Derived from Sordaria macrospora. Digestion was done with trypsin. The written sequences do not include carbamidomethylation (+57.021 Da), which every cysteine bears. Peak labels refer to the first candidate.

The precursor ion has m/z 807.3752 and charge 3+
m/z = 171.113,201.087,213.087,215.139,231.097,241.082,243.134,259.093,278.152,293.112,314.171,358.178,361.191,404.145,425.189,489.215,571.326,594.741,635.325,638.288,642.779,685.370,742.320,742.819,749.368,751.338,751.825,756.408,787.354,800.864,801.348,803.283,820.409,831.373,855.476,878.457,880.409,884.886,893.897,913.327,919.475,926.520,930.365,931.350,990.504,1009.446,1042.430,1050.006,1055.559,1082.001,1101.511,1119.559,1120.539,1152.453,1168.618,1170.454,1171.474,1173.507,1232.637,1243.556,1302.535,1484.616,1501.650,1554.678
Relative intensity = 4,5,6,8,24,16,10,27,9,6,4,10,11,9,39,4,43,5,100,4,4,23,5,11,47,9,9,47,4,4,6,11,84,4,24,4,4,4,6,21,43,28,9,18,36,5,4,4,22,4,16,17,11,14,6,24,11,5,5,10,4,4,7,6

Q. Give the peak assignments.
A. 278.152 (y2 +MK) | 425.189 (y3 +M(+15.99)) | 635.325 (y5 +PI) | 749.368 (y6 +N) | 820.409 (y7 +A) | 919.475 (y8 +V) | 990.504 (y9 +A) | 1119.559 (y10 +E) | 1232.637 (y11 +L) | 259.093 (b2 +EE) | 803.283 (b6) | 931.350 (b7 +Q) | 594.741 (b9++ +KE) | 1501.650 (b12 +LEA) | 751.338 (b12++) | 800.864 (b13++ +V) | 361.191 (y3-CH4SO) | 571.326 (y5-CH4SO) | 685.370 (y6-CH4SO) | 756.408 (y7-CH4SO) | 855.476 (y8-CH4SO) | 926.520 (y9-CH4SO) | 1055.559 (y10-CH4SO) | 241.082 (b2-H2O) | 404.145 (b3-H2O) | 913.327 (b7-H2O) | 1042.430 (b8-NH3) | 1170.454 (b9-H2O) | 1171.474 (b9-NH3) | 642.779 (b10-NH3++) | 1484.616 (b12-NH3) | 742.320 (b12-H2O++) | 742.819 (b12-NH3++) | 884.886 (b15-NH3++) | 231.097 (a2) | 171.113 (AV internal) | 201.087 (EA internal) | 215.139 (EL-CO internal) | 243.134 (EL internal) | 293.112 (EY internal) | 314.171 (LEA internal) | 358.178 (PIM(+15.99) internal)

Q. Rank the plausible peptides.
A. EEYEDHQKELEAVANPIM(+15.99)MK (probable, 90%); else EEYEDHQKELEAVANPIMM(+15.99)K (unlikely, 5%)
Too few site-determining ions to place the modification firmly.

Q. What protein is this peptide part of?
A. Heat shock protein 70 (SMACR_08900, A0A8S8ZGZ7), residues 589 to 608.

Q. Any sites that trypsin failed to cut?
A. 1, on the C-terminal side of K8.